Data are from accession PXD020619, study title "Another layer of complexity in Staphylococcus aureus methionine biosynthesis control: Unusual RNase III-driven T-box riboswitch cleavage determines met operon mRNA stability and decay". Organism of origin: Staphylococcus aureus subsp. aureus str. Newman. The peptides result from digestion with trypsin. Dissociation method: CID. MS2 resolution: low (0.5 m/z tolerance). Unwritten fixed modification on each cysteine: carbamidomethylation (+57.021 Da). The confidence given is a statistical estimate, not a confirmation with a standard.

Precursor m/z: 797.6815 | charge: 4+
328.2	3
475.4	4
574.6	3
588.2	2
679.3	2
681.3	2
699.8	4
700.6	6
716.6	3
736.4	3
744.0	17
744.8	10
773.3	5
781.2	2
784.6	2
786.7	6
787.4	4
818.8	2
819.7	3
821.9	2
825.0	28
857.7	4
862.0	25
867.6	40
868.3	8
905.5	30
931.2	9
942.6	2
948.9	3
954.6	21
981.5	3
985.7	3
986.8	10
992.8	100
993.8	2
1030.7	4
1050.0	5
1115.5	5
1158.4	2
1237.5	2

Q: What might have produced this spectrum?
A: VIDFLQNEMGATNIR(+10)FPETSGIGIK(+8)PVSK(+8)
Reliability: secure

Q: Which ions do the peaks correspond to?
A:
328.2	b3
475.4	b4
574.6	y5
716.6	b6
744.0	y21 3+
825.0	y23 3+
857.7	y8
867.6	y24 3+
905.5	y25 3+
942.6	b8-NH3
954.6	y26 3+
985.7	y18 2+
986.8	y27-H2O 3+
992.8	y27 3+
1050.0	y20 2+
1115.5	y21 2+

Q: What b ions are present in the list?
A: b3, b4 and b6.

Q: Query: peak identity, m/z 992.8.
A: The m/z 992.8 peak is y27 3+, meaning the last 27 residues (DFLQNEMGATNIRFPETSGIGIKPVSK), charge 3+.

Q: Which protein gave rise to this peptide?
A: Isocitrate dehydrogenase [NADP] (icd, P65099), residues 165 to 193.